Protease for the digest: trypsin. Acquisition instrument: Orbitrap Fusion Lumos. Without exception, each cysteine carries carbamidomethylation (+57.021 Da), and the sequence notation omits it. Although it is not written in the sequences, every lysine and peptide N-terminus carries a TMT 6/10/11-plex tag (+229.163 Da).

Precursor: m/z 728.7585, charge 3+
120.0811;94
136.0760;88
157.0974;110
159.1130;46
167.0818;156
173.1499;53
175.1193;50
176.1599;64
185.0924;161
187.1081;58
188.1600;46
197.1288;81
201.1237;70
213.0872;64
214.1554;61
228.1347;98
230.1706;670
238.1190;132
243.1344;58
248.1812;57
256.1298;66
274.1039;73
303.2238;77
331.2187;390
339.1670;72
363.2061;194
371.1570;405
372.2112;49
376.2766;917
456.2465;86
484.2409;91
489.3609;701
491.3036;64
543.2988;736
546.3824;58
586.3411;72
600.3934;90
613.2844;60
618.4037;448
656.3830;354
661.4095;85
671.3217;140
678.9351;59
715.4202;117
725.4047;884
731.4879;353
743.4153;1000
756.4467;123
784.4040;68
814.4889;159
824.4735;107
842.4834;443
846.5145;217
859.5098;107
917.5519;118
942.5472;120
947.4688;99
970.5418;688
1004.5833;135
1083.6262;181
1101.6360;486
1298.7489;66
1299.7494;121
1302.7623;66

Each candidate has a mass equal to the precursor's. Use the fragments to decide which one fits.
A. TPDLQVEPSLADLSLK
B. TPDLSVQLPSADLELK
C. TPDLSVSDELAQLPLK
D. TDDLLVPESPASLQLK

Answer: B, TPDLSVQLPSADLELK. Looking at matched b and y ions, we get 5 for A, 15 for B, 7 for C and 4 for D.

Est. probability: 99%
Fragment assignments:
ion	m/z
internal-PS-CO	157.0974
internal-SV-CO	159.1130
internal-PS-H2O	167.0818
internal-PS	185.0924
internal-SV	187.1081
internal-LS	201.1237
internal-PD	213.0872
internal-VQ	228.1347
whole tag	230.1706
internal-PSA-H2O	238.1190
internal-LE	243.1344
internal-PSA	256.1298
internal-SAD	274.1039
a1	303.2238
b1	331.2187
internal-PSAD	371.1570
y1	376.2766
internal-PSADL	484.2409
y2	489.3609
b3	543.2988
y3-H2O	600.3934
internal-PSADLE	613.2844
y3	618.4037
b4	656.3830
a5	715.4202
b5-H2O	725.4047
y4	731.4879
b5	743.4153
a6	814.4889
b6-H2O	824.4735
b6	842.4834
y5	846.5145
y6	917.5519
a7	942.5472
b7	970.5418
y7	1004.5833
b8	1083.6262
y8	1101.6360